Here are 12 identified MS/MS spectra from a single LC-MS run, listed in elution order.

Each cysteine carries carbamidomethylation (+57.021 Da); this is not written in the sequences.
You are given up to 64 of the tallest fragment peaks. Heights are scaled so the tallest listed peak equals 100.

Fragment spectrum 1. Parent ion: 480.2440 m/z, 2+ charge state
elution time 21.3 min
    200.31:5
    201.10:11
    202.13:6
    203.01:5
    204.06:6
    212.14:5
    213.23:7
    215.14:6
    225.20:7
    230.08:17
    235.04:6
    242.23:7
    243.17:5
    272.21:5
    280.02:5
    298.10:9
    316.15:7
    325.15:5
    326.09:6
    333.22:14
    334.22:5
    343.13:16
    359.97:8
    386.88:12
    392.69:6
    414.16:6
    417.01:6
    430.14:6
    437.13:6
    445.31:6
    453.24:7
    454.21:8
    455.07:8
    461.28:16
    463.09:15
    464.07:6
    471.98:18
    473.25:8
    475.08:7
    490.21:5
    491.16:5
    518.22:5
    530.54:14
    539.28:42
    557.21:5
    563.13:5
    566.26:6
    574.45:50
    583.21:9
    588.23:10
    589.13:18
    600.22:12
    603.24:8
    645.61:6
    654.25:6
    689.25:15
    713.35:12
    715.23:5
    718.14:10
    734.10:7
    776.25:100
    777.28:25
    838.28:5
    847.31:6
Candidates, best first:
#1 DENGNAIVK (confidence 90%)
Formula: C39H66N12O16; Calculated monoisotopic mass: 958.4720 Da; Precursor mass error: +1.5 ppm; Matched intensity: 1%
Fragment annotation:
| m/z | ion |
|---|---|
| 583.21 | b6-H2O |

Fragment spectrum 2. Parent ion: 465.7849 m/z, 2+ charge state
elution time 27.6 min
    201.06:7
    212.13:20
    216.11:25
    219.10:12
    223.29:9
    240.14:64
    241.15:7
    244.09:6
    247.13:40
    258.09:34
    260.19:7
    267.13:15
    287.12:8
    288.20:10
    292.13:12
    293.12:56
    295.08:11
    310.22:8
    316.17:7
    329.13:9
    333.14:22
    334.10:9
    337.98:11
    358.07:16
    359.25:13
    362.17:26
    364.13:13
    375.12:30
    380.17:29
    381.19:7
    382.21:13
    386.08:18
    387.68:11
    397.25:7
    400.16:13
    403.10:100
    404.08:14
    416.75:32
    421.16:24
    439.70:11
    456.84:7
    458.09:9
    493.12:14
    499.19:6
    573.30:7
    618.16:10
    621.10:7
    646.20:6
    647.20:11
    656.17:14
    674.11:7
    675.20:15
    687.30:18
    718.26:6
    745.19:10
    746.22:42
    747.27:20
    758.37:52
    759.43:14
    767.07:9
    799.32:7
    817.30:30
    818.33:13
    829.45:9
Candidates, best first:
#1 TAANTIVIK (confidence 90%)
Formula: C41H75N11O13; Calculated monoisotopic mass: 929.5546 Da; Precursor mass error: +0.7 ppm; Matched intensity: 15%
Fragment annotation:
| m/z | ion |
|---|---|
| 216.11 | a3 |
| 244.09 | b3 |
| 260.19 | y2 |
| 287.12 | y5++ |
| 358.07 | b4 |
| 456.84 | precursor-H2O++ |
| 573.30 | y5 |
| 687.30 | y6 |
| 758.37 | y7 |
| 759.43 | y7 M+1 |
| 829.45 | y8 |

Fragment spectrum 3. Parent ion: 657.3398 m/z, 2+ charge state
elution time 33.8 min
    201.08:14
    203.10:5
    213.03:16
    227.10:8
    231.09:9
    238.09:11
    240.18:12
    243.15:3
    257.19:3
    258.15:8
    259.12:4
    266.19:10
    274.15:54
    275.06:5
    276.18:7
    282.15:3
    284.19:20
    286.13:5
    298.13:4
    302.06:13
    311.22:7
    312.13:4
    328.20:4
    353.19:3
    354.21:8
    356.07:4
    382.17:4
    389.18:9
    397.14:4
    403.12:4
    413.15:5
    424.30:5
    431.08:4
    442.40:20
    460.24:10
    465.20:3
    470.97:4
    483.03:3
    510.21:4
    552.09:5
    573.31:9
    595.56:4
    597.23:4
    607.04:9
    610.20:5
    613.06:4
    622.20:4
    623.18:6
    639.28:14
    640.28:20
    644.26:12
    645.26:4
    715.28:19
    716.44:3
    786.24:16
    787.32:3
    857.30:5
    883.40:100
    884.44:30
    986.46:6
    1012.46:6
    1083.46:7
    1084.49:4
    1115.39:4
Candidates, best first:
#1 ETAEPAAAIADVR (confidence 99%)
Formula: C55H92N16O21; Calculated monoisotopic mass: 1312.6623 Da; Precursor mass error: +2.1 ppm; Matched intensity: 58%
Fragment annotation:
| m/z | ion |
|---|---|
| 203.10 | a2 |
| 213.03 | b2-H2O |
| 231.09 | b2 |
| 257.19 | y2-NH3 |
| 274.15 | y2 |
| 284.19 | b3-H2O |
| 302.06 | b3 |
| 389.18 | y3 |
| 403.12 | a4 |
| 413.15 | b4-H2O |
| 431.08 | b4 |
| 442.40 | y9++ |
| 460.24 | y4 |
| 510.21 | b5-H2O |
| 573.31 | y5 |
| 644.26 | y6 |
| 645.26 | y6 M+1 |
| 715.28 | y7 |
| 716.44 | y7 M+1 |
| 883.40 | y9 |
| 884.44 | y9 M+1 |
| 1083.46 | y11 |
| 1084.49 | y11 M+1 |

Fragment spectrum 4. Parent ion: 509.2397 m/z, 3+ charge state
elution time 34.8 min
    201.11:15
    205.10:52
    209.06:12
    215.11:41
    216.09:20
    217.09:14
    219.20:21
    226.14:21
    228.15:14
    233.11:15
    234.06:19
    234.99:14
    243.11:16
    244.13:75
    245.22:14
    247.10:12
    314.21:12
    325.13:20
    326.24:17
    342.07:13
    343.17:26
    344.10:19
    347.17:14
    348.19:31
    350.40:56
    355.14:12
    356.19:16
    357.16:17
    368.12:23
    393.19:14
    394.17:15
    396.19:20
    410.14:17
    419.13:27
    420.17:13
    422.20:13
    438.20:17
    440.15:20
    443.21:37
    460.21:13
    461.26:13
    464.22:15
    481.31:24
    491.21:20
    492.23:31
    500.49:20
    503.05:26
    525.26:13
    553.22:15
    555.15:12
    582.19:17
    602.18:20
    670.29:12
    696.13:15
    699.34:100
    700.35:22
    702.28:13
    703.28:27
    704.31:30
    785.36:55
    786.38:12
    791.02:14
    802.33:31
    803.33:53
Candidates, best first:
#1 M(+15.99)AEAYNMPVENIK (confidence 99%)
Formula: C65H104N16O22S2; Calculated monoisotopic mass: 1524.6953 Da; Precursor mass error: +1.3 ppm; Matched intensity: 21%
Fragment annotation:
| m/z | ion |
|---|---|
| 348.19 | b3 |
| 350.40 | y6++ |
| 356.19 | y3-H2O |
| 419.13 | b4 |
| 582.19 | b5 |
| 602.18 | y5 |
| 696.13 | b6 |
| 699.34 | y6 |
| 700.35 | y6 M+1 |

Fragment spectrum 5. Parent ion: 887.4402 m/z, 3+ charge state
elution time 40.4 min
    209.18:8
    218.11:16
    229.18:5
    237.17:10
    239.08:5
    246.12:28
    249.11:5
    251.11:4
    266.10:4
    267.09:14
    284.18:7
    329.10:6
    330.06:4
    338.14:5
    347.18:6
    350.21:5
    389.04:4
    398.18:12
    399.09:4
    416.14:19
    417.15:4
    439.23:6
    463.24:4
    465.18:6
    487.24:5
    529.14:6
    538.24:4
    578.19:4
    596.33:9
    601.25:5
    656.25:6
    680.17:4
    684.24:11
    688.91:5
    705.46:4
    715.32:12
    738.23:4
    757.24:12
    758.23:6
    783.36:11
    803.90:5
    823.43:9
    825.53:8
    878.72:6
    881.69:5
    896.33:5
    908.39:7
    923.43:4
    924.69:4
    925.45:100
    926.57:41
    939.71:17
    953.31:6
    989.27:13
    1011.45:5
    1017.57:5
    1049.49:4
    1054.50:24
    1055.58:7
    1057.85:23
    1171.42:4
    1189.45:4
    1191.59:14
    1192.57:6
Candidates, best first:
#1 NMTSIHVIDCIGQHEPINNAGIAR (confidence 98%)
Formula: C111H182N36O36S2; Calculated monoisotopic mass: 2659.2959 Da; Precursor mass error: +1.1 ppm; Matched intensity: 70%
Fragment annotation:
| m/z | ion |
|---|---|
| 218.11 | a2 |
| 246.12 | y2 |
| 329.10 | b3-H2O |
| 347.18 | b3 |
| 398.18 | y4-H2O |
| 399.09 | y4-H2O M+1 |
| 416.14 | y4 or b4-H2O |
| 463.24 | y9++ |
| 487.24 | y5 |
| 529.14 | b5-H2O |
| 596.33 | y11++ |
| 601.25 | y6 |
| 656.25 | a6 |
| 684.24 | b6 |
| 688.91 | y13++ |
| 715.32 | y7 |
| 783.36 | b7 |
| 803.90 | b14++ |
| 825.53 | y15++ |
| 896.33 | b8 |
| 925.45 | y9 |
| 926.57 | y9 M+1 |
| 939.71 | y17++ |
| 989.27 | y18++ |
| 1011.45 | b9 |
| 1054.50 | y10 |
| 1055.58 | y10 M+1 |
| 1057.85 | y19++ |
| 1171.42 | b10 |
| 1191.59 | y11 |
| 1192.57 | y11 M+1 |

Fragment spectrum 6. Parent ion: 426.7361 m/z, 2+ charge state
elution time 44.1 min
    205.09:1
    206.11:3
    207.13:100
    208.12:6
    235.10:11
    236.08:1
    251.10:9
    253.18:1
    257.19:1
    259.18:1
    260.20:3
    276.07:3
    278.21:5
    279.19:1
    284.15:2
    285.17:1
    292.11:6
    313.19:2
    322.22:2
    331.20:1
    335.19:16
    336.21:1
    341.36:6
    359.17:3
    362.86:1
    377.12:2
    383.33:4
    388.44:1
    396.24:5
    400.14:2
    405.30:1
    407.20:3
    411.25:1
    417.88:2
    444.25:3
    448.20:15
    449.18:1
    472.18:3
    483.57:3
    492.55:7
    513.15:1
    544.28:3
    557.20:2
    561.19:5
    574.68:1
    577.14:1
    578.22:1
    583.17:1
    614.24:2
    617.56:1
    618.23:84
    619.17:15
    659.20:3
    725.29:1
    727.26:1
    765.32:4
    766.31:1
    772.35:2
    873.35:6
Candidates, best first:
#1 SFGLLGMK (confidence 99%)
Formula: C39H65N9O10S; Calculated monoisotopic mass: 851.4575 Da; Precursor mass error: +0.2 ppm; Matched intensity: 73%
Fragment annotation:
| m/z | ion |
|---|---|
| 207.13 | a2 |
| 235.10 | b2 |
| 260.20 | y2-H2O |
| 278.21 | y2 |
| 292.11 | b3 |
| 335.19 | y3 |
| 383.33 | y7++ |
| 448.20 | y4 |
| 449.18 | y4 M+1 |
| 544.28 | y5-NH3 |
| 561.19 | y5 |
| 618.23 | y6 |
| 619.17 | y6 M+1 |
| 765.32 | y7 |
| 766.31 | y7 M+1 |

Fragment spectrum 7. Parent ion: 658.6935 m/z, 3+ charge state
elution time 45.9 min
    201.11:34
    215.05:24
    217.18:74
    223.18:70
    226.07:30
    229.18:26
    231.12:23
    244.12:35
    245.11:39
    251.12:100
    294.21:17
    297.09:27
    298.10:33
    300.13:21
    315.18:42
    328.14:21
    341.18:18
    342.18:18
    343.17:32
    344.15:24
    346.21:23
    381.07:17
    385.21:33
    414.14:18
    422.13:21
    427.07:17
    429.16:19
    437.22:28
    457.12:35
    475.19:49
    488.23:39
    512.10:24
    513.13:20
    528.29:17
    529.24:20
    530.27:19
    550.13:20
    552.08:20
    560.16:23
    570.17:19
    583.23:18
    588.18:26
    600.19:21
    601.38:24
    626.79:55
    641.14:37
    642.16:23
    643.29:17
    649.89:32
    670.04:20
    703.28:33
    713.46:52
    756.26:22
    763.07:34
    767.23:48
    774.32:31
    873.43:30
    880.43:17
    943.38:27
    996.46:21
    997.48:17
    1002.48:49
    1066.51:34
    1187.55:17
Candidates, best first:
#1 GGDGYVSGEGVGTVLLKPLR (confidence 90%)
Formula: C87H144N24O28; Calculated monoisotopic mass: 1973.0582 Da; Precursor mass error: +0.2 ppm; Matched intensity: 11%
Fragment annotation:
| m/z | ion |
|---|---|
| 385.21 | y3 |
| 422.13 | a5 or y12-H2O+++ |
| 670.04 | y13++ |
| 713.46 | y14++ |
| 763.07 | y15++ |
| 873.43 | y17++ |
| 996.46 | y9 |

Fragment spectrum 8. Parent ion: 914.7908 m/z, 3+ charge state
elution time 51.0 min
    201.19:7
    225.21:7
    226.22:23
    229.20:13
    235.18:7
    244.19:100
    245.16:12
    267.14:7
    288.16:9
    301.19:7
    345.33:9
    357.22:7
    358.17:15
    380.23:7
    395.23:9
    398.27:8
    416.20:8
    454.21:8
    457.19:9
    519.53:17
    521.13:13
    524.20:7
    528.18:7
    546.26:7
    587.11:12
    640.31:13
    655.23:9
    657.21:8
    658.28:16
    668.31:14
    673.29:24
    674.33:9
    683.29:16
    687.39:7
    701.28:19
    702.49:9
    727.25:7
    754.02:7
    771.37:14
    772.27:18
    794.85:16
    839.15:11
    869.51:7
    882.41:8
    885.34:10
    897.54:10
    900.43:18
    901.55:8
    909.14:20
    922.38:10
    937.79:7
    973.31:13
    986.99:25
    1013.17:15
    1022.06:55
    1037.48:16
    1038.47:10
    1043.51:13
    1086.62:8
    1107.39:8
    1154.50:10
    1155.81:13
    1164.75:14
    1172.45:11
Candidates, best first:
#1 LDFTSHPALGDYQFLHEIAGNATPK (confidence 99%)
Formula: C125H184N32O38; Calculated monoisotopic mass: 2741.3449 Da; Precursor mass error: +2.1 ppm; Matched intensity: 43%
Fragment annotation:
| m/z | ion |
|---|---|
| 201.19 | a2 |
| 229.20 | b2 |
| 244.19 | y2 |
| 358.17 | b3-H2O |
| 398.27 | y4-H2O |
| 416.20 | y4 |
| 546.26 | b5-H2O |
| 640.31 | y7-H2O or y12-H2O++ |
| 658.28 | y7 |
| 673.29 | a6 |
| 683.29 | b6-H2O |
| 701.28 | b6 |
| 727.25 | y20+++ |
| 771.37 | y8 |
| 794.85 | y14++ |
| 869.51 | b8 |
| 882.41 | y9-H2O |
| 900.43 | y9 |
| 901.55 | y9 M+1 |
| 922.38 | b16++ |
| 1037.48 | y10 |
| 1038.47 | y10 M+1 |
| 1154.50 | b11 |

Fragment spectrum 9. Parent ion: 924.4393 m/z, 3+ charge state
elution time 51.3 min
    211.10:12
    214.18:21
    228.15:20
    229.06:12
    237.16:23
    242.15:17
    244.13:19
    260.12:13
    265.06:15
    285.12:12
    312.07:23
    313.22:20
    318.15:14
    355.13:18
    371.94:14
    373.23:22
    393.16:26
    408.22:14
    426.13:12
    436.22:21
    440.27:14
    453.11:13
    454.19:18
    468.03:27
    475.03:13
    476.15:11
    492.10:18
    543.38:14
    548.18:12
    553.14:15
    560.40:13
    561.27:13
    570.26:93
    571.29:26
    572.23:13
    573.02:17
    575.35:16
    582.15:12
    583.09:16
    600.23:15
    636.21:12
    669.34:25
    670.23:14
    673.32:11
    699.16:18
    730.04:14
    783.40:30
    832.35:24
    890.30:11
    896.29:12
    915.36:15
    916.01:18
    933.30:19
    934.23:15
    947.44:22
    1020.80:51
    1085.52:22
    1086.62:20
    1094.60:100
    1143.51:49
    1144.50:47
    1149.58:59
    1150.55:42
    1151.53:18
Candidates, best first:
#1 TYQVFADGEELSCQPVDYVPLGQR (confidence 90%)
Formula: C122H183N31O41S; Calculated monoisotopic mass: 2770.2908 Da; Precursor mass error: +1.9 ppm; Matched intensity: 25%
Fragment annotation:
| m/z | ion |
|---|---|
| 237.16 | a2 or y4++ |
| 265.06 | b2 |
| 285.12 | y2-H2O |
| 393.16 | b3 |
| 492.10 | b4 |
| 570.26 | y5 |
| 571.29 | y5 M+1 |
| 669.34 | y6 |
| 670.23 | y6 M+1 |
| 832.35 | y7 |
| 947.44 | y8 |
| 1143.51 | y10 |

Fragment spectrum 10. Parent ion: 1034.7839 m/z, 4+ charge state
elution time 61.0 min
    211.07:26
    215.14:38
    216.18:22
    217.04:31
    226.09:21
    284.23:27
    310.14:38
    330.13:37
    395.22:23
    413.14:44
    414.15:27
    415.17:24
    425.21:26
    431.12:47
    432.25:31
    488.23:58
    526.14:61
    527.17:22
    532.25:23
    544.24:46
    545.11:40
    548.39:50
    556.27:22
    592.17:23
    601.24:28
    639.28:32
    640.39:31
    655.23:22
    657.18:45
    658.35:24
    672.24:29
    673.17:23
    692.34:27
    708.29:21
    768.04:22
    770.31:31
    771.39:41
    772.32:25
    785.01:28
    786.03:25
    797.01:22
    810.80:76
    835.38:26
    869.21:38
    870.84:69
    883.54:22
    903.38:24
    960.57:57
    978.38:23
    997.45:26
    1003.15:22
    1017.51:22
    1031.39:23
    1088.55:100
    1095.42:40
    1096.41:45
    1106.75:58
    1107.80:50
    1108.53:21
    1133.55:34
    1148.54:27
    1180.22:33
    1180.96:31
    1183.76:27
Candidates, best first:
#1 LTLSELQGGSFTITNGGTFGSLM(+15.99)STPILNSPQVGILGM(+15.99)HK (confidence 90%)
Formula: C181H295N47O59S2; Calculated monoisotopic mass: 4135.0970 Da; Precursor mass error: +2.3 ppm; Matched intensity: 26%
Fragment annotation:
| m/z | ion |
|---|---|
| 215.14 | b2 |
| 284.23 | y2 |
| 310.14 | b3-H2O |
| 413.14 | y3-H2O |
| 431.12 | y3 |
| 488.23 | y4 |
| 544.24 | b5 |
| 548.39 | y10++ |
| 601.24 | y5 |
| 771.39 | y7 |
| 772.32 | y7 M+1 |
| 1106.75 | y21++ |
| 1133.55 | b11 |
| 1180.22 | y22++ |

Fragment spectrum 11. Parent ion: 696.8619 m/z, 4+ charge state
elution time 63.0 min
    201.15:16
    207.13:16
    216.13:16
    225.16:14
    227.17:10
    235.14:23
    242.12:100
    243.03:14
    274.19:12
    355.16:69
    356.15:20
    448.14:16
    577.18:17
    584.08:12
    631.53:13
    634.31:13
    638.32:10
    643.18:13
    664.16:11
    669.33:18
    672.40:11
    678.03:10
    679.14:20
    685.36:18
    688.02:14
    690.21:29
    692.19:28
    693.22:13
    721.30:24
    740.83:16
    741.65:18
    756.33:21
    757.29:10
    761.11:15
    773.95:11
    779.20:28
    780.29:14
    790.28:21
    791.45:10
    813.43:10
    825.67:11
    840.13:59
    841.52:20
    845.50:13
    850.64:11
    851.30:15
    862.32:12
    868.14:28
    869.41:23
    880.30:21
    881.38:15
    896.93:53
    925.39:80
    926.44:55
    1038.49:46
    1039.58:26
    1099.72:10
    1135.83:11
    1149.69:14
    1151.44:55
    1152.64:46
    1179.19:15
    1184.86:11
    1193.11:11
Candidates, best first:
#1 DLREELITEFPHVVLLTSDESWR (confidence 99%)
Formula: C125H194N32O40; Calculated monoisotopic mass: 2783.4130 Da; Precursor mass error: +2.0 ppm; Matched intensity: 32%
Fragment annotation:
| m/z | ion |
|---|---|
| 201.15 | a2 |
| 448.14 | y3 |
| 577.18 | y4 |
| 643.18 | b5 |
| 672.40 | b11++ |
| 692.19 | y5 |
| 693.22 | y5 M+1 |
| 721.30 | y12++ |
| 740.83 | b12++ |
| 756.33 | b6 |
| 757.29 | b6 M+1 |
| 779.20 | y6 |
| 780.29 | y6 M+1 |
| 790.28 | b13++ |
| 840.13 | b14++ |
| 862.32 | y7-H2O |
| 869.41 | b7 |
| 880.30 | y7 |
| 896.93 | b15++ |
| 1038.49 | b18-H2O++ or b18-NH3++ |

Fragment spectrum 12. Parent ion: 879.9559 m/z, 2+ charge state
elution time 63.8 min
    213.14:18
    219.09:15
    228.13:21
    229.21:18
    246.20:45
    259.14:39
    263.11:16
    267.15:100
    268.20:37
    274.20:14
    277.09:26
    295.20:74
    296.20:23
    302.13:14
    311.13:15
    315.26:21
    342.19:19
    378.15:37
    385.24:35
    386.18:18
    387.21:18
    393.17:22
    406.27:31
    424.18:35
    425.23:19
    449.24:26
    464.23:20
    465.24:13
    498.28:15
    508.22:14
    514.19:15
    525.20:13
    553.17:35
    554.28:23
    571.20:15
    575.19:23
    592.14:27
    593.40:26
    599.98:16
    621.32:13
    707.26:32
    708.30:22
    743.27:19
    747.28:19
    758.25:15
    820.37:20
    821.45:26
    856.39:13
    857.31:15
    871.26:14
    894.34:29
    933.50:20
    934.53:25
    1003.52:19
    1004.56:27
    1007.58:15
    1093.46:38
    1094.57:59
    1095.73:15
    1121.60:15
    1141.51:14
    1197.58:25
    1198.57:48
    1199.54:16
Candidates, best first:
#1 FDDAIGHFLNMLPIR (confidence 90%)
Formula: C81H123N21O21S; Calculated monoisotopic mass: 1757.8923 Da; Precursor mass error: +2.8 ppm; Matched intensity: 14%
Fragment annotation:
| m/z | ion |
|---|---|
| 263.11 | b2 |
| 378.15 | b3 |
| 385.24 | y3 |
| 449.24 | b4 |
| 498.28 | y4 |
| 743.27 | y6 |
| 856.39 | y7 |
| 871.26 | precursor-H2O++ |
| 1003.52 | y8 |
| 1197.58 | y10 |

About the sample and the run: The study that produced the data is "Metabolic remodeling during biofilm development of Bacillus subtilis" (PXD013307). Sample: Bacillus subtilis subsp. subtilis NCIB 3610 = ATCC 6051 = DSM 10. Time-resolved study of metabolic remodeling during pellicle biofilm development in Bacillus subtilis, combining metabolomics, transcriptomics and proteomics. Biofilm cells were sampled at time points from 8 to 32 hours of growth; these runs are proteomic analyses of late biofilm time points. Experimental condition: strain: NCIB 3610; material: pellicle biofilm cells; time: 32 h. The protease used was trypsin. Fragmented by HCD. Fragment tolerance: 0.5 m/z.